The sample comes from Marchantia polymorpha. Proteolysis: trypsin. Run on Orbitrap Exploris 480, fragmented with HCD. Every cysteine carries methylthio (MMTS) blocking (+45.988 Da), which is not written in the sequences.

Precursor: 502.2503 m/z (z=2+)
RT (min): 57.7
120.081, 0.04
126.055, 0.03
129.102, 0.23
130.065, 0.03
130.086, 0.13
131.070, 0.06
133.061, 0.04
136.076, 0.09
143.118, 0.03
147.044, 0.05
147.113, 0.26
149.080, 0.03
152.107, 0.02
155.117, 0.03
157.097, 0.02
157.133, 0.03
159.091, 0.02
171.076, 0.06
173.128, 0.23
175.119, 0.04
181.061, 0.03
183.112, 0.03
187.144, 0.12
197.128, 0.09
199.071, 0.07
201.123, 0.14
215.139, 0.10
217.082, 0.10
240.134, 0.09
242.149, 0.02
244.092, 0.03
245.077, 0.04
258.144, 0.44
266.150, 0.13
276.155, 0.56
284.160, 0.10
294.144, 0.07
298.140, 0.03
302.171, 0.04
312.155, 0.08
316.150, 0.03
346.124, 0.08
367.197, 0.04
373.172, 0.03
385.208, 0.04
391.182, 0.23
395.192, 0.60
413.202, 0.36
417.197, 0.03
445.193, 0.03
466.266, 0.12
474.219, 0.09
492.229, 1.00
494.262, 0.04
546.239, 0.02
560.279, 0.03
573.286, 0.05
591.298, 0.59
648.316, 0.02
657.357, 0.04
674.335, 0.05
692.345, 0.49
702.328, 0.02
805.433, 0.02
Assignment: (pyro)-QSLTVTDEK [99%]
PTMs: cyclisation to pyroglutamate on the N-terminus; Precursor error: -0.9 ppm; Matched intensity: 86%; Backbone bonds with an ion: 7 of 8; Residues the ladder does not order: Q1-S2
Interpreted peaks:
129.102 y1-H2O
130.086 y1-NH3
147.113 y1
171.076 a2
173.128 int(SL-CO)
181.061 b2-H2O
183.112 int(SL-H2O)
187.144 int(LT-CO)
197.128 int(LT-H2O)
199.071 b2
201.123 int(SL)
215.139 int(LT)
217.082 int(TD)
245.077 int(DE)
258.144 y2-H2O
276.155 y2
284.160 a3
294.144 b3-H2O
298.140 int(VTD-H2O)
302.171 int(SLT)
312.155 b3
316.150 int(VTD)
346.124 int(TDE)
373.172 y3-H2O
385.208 a4
391.182 y3
395.192 b4-H2O
413.202 b4
417.197 int(TVTD)
445.193 int(VTDE)
474.219 y4-H2O
492.229 y4
494.262 b5-H2O
573.286 y5-H2O
591.298 y5
674.335 y6-H2O
692.345 y6
805.433 y7